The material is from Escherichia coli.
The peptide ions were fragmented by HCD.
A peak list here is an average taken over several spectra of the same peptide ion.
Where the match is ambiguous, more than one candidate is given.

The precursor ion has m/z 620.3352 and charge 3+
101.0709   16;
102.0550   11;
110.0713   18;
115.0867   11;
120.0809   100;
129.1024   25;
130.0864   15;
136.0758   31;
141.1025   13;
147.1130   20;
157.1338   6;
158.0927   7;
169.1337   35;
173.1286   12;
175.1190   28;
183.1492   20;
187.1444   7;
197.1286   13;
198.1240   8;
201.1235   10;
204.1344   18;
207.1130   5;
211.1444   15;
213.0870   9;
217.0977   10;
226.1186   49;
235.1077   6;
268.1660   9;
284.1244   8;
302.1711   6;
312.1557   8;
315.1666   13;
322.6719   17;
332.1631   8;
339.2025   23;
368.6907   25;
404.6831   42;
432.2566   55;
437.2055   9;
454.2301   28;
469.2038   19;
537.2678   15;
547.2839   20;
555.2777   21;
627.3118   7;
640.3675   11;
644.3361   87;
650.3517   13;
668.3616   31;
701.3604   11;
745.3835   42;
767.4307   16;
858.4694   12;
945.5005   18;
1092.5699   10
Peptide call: PQIDTLVFSITPDASVR, 99%
Formula: C83H135N21O27; Calculated monoisotopic mass: 1857.9836 Da; Share of listed intensity explained: 64%; Organism: Escherichia coli; Order taken from the database: P1-Q2, A14-V16
Annotated peaks: 101.0709 imm. Q | 120.0809 imm. F | 158.0927 y1-17 | 173.1286 internal-SI-28 | 175.1190 y1 | 198.1240 a2 | 201.1235 internal-SI | 207.1130 internal-FS-28 | 213.0870 internal-PD | 217.0977 internal-FS-18 | 226.1186 b2 | 235.1077 internal-FS | 284.1244 internal-PDA | 302.1711 internal-SIT | 322.6719 y6(2+) | 339.2025 b3 | 432.2566 y4 | 437.2055 b4-17 | 454.2301 b4 | 537.2678 b5-18 | 547.2839 y5 | 555.2777 b5 | 627.3118 y6-17 | 640.3675 a6 | 644.3361 y6 | 650.3517 b6-18 | 668.3616 b6 | 745.3835 y7 | 767.4307 b7 | 858.4694 y8 | 945.5005 y9 | 1092.5699 y10